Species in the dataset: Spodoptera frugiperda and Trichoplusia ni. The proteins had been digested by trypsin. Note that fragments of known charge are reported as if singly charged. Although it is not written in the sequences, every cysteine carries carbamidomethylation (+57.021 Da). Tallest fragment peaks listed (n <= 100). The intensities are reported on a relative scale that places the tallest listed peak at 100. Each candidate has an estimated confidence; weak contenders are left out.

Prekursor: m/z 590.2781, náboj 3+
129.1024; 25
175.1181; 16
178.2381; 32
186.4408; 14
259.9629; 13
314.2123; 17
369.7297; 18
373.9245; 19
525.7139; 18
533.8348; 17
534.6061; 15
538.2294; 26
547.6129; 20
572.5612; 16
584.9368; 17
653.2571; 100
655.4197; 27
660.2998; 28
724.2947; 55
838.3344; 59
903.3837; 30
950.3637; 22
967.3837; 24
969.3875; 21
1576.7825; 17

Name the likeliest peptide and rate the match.
KKVEAVM(+15.99)ENADM(+15.99)SER
Est. probability: 99%

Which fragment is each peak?
mz,ion
175.12,y1
538.23,y4
653.26,y5
724.29,y6
838.33,y7
967.38,y8
129.10,b2^2
655.42,b6
660.30,y6-CH4SO
903.38,y8-CH4SO
950.36,y8-NH3

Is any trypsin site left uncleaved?
Cleavage was missed after K1 and K2, for a total of 2.